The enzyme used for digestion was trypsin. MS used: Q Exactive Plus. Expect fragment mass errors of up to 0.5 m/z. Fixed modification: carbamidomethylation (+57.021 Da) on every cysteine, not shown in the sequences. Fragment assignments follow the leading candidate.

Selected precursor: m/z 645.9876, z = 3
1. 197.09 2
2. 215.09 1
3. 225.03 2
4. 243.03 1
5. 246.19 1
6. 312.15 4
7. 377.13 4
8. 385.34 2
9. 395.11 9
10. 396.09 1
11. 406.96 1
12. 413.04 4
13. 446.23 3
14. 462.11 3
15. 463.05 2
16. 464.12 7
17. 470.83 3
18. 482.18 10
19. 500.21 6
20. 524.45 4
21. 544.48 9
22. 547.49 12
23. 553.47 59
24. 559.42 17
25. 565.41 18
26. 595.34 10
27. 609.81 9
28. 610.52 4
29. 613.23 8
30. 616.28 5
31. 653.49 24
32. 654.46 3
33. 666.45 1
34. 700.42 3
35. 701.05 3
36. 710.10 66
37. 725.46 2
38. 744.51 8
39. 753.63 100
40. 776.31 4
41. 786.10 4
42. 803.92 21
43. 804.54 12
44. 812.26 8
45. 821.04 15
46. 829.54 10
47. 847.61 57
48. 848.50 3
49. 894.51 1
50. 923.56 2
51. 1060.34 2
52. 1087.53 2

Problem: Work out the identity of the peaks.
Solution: 246.19 y2 | 812.26 y7 | 470.83 y8++ | 1087.53 y9 | 544.48 y9++ | 609.81 y10++ | 653.49 y11++ | 710.10 y12++ | 753.63 y13++ | 803.92 y14++ | 847.61 y15++ | 565.41 y15+++ | 701.05 y12-H2O++ | 744.51 y13-H2O++ | 559.42 y15-H2O+++ | 312.15 b3-H2O | 500.21 b5-H2O | 613.23 b6-H2O | 700.42 b7-H2O

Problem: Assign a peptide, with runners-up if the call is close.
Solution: EISTSLSMFQSVNHEVK
Estimated confidence: 0.99
Not ruled out: none

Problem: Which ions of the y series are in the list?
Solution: y2, y7, y8, y9, y10, y11, y12, y13, y14 and y15.

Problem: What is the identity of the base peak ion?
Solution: m/z 753.63 is labelled y13++, which refers to the last 13 residues (SLSMFQSVNHEVK), charge 2+.

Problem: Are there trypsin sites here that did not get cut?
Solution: No site was missed.